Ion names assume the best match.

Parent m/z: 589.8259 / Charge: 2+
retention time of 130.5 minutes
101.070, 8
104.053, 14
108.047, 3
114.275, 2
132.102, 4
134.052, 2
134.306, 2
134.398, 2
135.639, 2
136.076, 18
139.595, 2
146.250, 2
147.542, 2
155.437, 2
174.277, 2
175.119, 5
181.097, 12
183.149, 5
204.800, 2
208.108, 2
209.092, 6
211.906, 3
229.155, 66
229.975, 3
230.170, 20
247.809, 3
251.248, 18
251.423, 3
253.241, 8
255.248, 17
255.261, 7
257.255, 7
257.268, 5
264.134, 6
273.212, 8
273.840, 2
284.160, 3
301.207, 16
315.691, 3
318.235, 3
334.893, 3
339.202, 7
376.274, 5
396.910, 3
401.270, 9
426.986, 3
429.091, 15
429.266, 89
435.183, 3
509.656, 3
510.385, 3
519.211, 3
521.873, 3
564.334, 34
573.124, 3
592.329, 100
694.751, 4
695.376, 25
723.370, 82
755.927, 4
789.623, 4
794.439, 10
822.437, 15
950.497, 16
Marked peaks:
101.070,imm Q
104.053,imm M
132.102,y1
136.076,imm Y
229.155,y2
230.170,cleaved tag
273.212,a1
301.207,b1
339.202,y3-H2O
401.270,a2
429.266,b2
564.334,a3
592.329,b3
695.376,a4
723.370,b4
794.439,a5
822.437,b5
950.497,b6
Best hit: (tmt)-AQYMVQPL (almost certain)
Elemental formula: C51[13C]4H88N11[15N]O14S
Calculated monoisotopic mass: 1177.6368 Da
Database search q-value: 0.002

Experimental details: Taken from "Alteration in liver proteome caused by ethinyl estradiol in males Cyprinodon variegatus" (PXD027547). Sample organism: Cyprinodon variegatus. The sample: run type: fraction series; material: liver; sex: male; TMT mix: 5 ethinyl estradiol 100 ng/L pools and 5 solvent control (DMSO) pools; time: 7 days exposure. The proteins had been digested by trypsin. Analysis was carried out on LTQ Orbitrap Elite.